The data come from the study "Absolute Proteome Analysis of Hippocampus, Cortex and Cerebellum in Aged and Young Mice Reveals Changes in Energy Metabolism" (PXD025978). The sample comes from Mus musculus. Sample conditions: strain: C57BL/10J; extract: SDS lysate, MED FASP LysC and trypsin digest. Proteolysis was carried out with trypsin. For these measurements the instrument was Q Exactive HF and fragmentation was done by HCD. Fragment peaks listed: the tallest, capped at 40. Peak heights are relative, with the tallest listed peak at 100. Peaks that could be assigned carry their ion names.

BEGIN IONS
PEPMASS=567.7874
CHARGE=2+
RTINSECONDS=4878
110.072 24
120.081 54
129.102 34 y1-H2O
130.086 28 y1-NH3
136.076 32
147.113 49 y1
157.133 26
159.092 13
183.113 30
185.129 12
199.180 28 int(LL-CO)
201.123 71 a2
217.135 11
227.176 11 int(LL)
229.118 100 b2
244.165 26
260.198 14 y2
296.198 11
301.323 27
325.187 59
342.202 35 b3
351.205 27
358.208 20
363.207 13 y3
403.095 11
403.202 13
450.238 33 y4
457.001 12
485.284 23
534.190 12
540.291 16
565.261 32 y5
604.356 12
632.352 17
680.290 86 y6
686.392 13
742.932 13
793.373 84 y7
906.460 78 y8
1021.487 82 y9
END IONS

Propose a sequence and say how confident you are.
IDLLDDSCIK
Match probability: 99%

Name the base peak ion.
The peak at m/z 229.118 is the ion b2, which here means the first 2 residues (ID), charge 1+.

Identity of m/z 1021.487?
That peak, m/z 1021.487, is y9: the last 9 residues (DLLDDSCIK), charge 1+.

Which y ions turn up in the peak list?
y1, y2, y3, y4, y5, y6, y7, y8 and y9.